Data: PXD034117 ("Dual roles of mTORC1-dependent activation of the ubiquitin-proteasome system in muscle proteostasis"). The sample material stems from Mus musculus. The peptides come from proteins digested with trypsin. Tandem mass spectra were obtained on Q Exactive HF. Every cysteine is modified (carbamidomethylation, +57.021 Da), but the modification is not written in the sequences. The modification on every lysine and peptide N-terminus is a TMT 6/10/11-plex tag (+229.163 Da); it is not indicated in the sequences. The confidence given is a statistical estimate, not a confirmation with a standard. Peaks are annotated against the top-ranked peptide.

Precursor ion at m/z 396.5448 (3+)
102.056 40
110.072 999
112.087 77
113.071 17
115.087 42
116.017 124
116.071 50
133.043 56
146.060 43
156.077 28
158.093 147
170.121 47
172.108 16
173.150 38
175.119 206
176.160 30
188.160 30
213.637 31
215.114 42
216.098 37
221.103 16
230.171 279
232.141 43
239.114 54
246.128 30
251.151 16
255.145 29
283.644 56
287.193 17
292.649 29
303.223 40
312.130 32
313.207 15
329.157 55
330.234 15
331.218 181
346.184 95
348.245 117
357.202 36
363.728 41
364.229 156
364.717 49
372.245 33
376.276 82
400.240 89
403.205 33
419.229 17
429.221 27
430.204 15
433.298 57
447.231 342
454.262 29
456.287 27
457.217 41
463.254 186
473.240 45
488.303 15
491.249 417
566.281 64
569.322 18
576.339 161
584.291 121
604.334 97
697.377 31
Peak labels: 110.072 -> imm H, 112.087 -> imm R-NH3, 133.043 -> imm C(cam), 158.093 -> y1-NH3+, 175.119 -> y1+, 215.114 -> y2-NH3+, 216.098 -> internal TN, 221.103 -> internal HT-H2O, 230.171 -> tag ion, 232.141 -> y2+, 239.114 -> internal HT, 251.151 -> internal IH, 283.644 -> y5-H2O++, 292.649 -> y5++, 303.223 -> a1+, 329.157 -> y3-NH3+, 331.218 -> b1+, 346.184 -> y3+, 429.221 -> y4-H2O+, 430.204 -> y4-NH3+, 447.231 -> y4+, 463.254 -> a2+, 473.240 -> b2-H2O+, 491.249 -> b2+, 566.281 -> y5-H2O+, 576.339 -> a3+, 584.291 -> y5+, 604.334 -> b3+, 697.377 -> y6+
Suggested sequence: TCIHTNGR
Probability correct: 0.99
Mods: only the fixed ones
Molecular formula: C45[13C]4H83N16[15N]O15S
Theoretical neutral mass: 1186.6080 Da
Share of listed intensity explained: 72%
Bond coverage: 7 of 7
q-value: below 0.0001
Species: Mus musculus
Precursor neutral mass: 1186.613 Da
Order not fixed by the main ion series: none